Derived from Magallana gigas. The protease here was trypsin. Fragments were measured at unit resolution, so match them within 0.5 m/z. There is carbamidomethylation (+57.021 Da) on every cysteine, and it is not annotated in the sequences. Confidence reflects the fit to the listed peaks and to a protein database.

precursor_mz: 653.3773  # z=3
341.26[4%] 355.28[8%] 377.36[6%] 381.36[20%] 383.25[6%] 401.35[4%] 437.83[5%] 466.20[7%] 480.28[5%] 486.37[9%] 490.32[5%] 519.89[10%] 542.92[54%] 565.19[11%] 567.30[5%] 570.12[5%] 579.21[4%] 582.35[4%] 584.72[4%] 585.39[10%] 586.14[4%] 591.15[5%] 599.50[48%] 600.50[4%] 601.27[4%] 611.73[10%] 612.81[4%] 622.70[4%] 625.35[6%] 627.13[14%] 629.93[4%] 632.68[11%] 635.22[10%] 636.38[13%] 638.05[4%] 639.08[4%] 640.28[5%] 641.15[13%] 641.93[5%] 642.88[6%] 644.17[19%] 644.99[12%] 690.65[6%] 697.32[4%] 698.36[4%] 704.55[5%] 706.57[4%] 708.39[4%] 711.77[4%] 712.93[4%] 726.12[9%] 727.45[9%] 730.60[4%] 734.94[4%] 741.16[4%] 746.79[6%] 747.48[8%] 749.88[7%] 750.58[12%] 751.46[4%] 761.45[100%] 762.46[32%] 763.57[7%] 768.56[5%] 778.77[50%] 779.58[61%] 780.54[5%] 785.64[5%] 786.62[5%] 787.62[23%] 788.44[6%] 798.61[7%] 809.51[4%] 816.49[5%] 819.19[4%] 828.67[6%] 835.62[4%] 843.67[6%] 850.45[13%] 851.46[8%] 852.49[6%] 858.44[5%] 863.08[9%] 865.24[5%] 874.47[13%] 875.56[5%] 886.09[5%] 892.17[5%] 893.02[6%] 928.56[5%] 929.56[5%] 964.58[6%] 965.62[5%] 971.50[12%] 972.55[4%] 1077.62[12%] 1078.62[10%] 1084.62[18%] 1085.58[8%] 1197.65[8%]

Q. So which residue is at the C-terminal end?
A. Arginine (R)

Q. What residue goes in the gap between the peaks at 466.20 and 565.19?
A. The step is 98.99; valine (V) has residue mass 99.07 and matches it.

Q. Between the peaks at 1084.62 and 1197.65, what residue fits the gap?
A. The gap is 113.03, which matches leucine or isoleucine (L/I), residue mass 113.08.

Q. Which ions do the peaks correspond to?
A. 466.20 = y3; 565.19 = y4; 761.45 = y6; 381.36 = y6++; 874.47 = y7; 355.28 = b3; 585.39 = b5; 858.44 = b8; 971.50 = b9; 486.37 = b9++; 1084.62 = b10; 542.92 = b10++; 1197.65 = b11; 599.50 = b11++; 567.30 = b5-H2O; 850.45 = y15-NH3++ or y15-H2O++; 762.46 = y6 13C; 875.56 = y7 13C; 972.55 = b9 13C; 1085.58 = b10 13C

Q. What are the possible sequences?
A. KILDDAMAIILPVVYQR
Probability correct: 0.99